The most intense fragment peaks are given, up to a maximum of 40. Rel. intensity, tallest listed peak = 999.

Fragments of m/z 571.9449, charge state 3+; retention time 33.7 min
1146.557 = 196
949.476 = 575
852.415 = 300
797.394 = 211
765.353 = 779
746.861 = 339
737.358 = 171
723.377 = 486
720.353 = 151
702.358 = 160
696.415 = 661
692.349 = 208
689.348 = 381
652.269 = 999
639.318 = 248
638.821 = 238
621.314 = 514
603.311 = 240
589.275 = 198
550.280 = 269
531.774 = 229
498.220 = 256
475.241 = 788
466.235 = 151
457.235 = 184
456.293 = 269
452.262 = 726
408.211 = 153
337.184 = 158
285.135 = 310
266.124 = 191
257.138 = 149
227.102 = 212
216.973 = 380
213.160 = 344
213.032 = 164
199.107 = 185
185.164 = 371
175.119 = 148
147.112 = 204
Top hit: HQAAEDLPEGVDPAHK
Confidence: 99%
Not ruled out: n/a
Modifications: none; Molecular formula: C73H112N22O26; Theoretical neutral mass: 1712.8118 Da; Mass error: +0.6 ppm; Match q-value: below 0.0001; Organism: Bos taurus; Precursor neutral mass: 1712.813 Da
Assignments:
1146.557 = 196 [?]
949.476 = 575 [y9]
852.415 = 300 [y8]
797.394 = 211 [?]
765.353 = 779 [b7]
746.861 = 339 [?]
737.358 = 171 [a7]
723.377 = 486 [y7]
720.353 = 151 [?]
702.358 = 160 [?]
696.415 = 661 [?]
692.349 = 208 [?]
689.348 = 381 [?]
652.269 = 999 [b6]
639.318 = 248 [?]
638.821 = 238 [?]
621.314 = 514 [?]
603.311 = 240 [?]
589.275 = 198 [?]
550.280 = 269 [?]
531.774 = 229 [y10++]
498.220 = 256 [internal-PEGVD]
475.241 = 788 [y9++]
466.235 = 151 [y9-H2O++]
457.235 = 184 [?]
456.293 = 269 [?]
452.262 = 726 [y4]
408.211 = 153 [?]
337.184 = 158 [?]
285.135 = 310 [?]
266.124 = 191 [b2]
257.138 = 149 [?]
227.102 = 212 [internal-PE]
216.973 = 380 [?]
213.160 = 344 [?]
213.032 = 164 [?]
199.107 = 185 [internal-PE-CO]
185.164 = 371 [?]
175.119 = 148 [?]
147.112 = 204 [y1]
Apparently also in the isolation window: HFPPAAATDTAADAHDPARPGAK [z=4] - b2 = 285.135, b5 = 550.280, b6 = 621.314, b7 = 692.349, y7 = 696.415

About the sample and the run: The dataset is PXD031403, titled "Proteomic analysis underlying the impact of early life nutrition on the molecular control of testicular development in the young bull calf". The material is from Bos taurus. Conditions of this sample: material: testes parenchyma. Protein digestion was performed with trypsin. Fragment spectra were generated by HCD and measured on Q Exactive.